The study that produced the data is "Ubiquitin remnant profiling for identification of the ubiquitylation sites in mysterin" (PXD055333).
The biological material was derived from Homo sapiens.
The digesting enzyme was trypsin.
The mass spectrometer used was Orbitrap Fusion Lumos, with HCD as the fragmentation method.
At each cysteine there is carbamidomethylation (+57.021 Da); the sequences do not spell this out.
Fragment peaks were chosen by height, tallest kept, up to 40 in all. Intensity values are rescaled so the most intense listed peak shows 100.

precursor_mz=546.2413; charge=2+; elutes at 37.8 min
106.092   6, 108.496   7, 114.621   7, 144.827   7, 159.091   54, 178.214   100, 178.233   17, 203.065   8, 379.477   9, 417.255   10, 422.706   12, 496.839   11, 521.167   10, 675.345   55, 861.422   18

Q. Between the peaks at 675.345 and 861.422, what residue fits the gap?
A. The gap comes to 186.077. The residue that fits is tryptophan (W), residue mass 186.079.

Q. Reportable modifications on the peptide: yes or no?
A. Yes; a diglycine remnant of ubiquitin on K6.

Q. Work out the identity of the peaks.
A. 417.255 (y2 +K[GG]R), 675.345 (y4 +EE), 861.422 (y5 +W), 422.706 (y5-17^2), 203.065 (a2), 159.091 (immonium W)

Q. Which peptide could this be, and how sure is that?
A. DDWEEK[GG]R (99%)

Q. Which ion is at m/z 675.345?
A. The peak at m/z 675.345 is y4: the last 4 residues (EEKR), charge 1+.

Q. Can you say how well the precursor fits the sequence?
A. The calculated m/z equals 546.2413; accordingly, the error equals +0.1 ppm.